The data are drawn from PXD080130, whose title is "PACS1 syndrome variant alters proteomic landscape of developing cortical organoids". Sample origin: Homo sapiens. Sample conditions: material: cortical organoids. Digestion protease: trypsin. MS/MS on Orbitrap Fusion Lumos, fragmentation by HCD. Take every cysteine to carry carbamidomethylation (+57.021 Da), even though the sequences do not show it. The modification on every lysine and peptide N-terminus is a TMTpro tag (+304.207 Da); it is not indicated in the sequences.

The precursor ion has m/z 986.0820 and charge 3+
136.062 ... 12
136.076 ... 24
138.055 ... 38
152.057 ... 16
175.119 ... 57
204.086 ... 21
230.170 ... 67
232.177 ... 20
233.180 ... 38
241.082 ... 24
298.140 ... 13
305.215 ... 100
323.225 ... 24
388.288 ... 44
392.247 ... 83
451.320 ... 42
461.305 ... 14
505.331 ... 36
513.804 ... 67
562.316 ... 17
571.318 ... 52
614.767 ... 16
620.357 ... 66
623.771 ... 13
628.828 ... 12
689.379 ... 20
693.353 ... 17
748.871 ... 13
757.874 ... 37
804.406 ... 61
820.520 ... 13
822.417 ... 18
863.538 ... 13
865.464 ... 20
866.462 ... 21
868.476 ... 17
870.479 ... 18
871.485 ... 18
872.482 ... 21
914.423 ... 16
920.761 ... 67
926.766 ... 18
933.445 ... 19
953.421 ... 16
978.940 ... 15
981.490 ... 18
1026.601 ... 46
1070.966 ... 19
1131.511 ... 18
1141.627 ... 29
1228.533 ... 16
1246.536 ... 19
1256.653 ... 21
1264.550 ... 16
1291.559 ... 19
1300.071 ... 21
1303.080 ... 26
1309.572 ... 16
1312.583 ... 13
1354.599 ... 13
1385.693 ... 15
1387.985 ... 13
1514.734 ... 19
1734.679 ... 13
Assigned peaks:
Y immonium	136.076
y1	175.119
intact tag	305.215
b1	392.247
b2	505.331
y5^2	513.804
y6-18^2	562.316
y6^2	571.318
b3	620.357
y7^2	628.828
b4-98	689.379
y8^2	693.353
y9-18^2	748.871
y9^2	757.874
b5-98	804.406
y4	863.538
y12-98^2	914.423
b6-98	933.445
precursor-98^3	953.421
y13-98^2	978.940
y5	1026.601
y6	1141.627
y7	1256.653
y8	1385.693
y9	1514.734
Match: SLDS(ph)DES(ph)EDEEDDYQQKR [very high]
Elemental formula: C102[13C]14H182N26[15N]4O55P2
Calculated mass: 2955.2193 Da
Precursor error: +1.6 ppm
Share of listed intensity explained: 50%
Bonds covered: 10 of 17
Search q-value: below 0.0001
From protein: 28 kDa heat- and acid-stable phosphoprotein (PDAP1, Q13442)
Position in protein: 57-74
Species: Homo sapiens